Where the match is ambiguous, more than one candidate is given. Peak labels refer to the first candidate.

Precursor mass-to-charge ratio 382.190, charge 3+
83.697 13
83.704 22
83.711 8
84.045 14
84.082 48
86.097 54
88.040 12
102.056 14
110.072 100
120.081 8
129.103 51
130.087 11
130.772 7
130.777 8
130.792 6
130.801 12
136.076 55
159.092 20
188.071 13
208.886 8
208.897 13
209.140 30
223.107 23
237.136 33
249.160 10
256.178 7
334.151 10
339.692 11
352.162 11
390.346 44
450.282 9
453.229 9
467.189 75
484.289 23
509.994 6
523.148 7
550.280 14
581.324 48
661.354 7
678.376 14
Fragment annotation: imm K-NH3 at 84.082, imm D at 88.040, imm H at 110.072, imm F at 120.081, y1-H2O at 129.103, y1-NH3 at 130.087, a2 at 209.140, b2 at 237.136, b3-H2O at 334.151, y5 2+ at 339.692, b3 at 352.162, y3 at 450.282, b4 at 467.189, y4 at 581.324, y5-NH3 at 661.354, y5 at 678.376
Proposed sequence: HVDDPMRFK
ID confidence: 99%
PTMs: none
Explained intensity: 54%
Cleavages seen: 5 of 8
Stretches of unproven order: H1-V2, R7-K9

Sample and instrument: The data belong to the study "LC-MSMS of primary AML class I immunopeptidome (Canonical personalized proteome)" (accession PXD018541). The biological source of the sample is Homo sapiens. Experimental condition: material: leukemic blasts; clinical group: acute myeloid leukemia; extract: MHC class I peptides. The analysis was done without digesting the sample with a protease. Run on Q Exactive HF.